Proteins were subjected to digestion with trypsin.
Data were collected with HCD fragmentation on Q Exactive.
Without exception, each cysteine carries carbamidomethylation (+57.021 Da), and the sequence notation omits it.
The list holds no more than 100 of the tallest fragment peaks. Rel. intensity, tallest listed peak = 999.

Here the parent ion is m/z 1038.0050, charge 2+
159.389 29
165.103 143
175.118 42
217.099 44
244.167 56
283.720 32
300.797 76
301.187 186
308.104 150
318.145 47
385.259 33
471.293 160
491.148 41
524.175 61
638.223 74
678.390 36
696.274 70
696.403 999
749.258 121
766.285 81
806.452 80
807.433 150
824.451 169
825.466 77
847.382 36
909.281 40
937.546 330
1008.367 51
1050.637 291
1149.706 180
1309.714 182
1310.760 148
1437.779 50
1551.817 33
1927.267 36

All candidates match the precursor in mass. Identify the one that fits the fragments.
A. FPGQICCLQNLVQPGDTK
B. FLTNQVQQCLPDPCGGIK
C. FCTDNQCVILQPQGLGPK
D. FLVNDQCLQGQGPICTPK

Choice C, FCTDNQCVILQPQGLGPK.

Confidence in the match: high, 99%
Fragment assignments:
  696.40 y7
  937.55 y9
  1050.64 y10
  301.19 y3
  1309.71 y12
  1149.71 y11
  824.45 y8
  471.29 y5
  807.43 y8-NH3
  308.10 b2
  749.26 b6-NH3
  766.29 b6
  638.22 b5
  524.18 b4
  244.17 y2
  1008.37 b8-NH3
  1437.78 y13
  909.28 b7-NH3
  1551.82 y14